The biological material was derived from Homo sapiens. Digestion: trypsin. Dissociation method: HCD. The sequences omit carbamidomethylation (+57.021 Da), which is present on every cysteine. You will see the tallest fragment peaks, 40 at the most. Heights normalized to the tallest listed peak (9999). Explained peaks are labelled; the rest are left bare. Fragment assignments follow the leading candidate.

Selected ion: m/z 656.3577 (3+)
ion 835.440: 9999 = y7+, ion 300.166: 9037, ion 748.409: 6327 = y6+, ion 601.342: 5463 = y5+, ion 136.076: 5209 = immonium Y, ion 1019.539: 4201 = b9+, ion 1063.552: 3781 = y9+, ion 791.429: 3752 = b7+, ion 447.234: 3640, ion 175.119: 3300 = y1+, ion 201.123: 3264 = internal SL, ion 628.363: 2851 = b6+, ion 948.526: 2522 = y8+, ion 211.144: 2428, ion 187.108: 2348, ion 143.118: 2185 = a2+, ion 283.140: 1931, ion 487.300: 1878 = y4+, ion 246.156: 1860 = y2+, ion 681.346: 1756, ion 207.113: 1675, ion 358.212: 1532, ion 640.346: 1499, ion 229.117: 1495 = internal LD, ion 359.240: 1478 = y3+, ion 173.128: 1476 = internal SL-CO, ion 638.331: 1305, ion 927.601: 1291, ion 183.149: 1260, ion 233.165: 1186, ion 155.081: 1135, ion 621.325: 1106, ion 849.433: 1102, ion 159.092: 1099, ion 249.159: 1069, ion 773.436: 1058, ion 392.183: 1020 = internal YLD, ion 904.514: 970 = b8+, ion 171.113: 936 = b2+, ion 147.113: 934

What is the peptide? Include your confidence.
GLKSLEYLDLSFNQIAR
Match probability: 0.99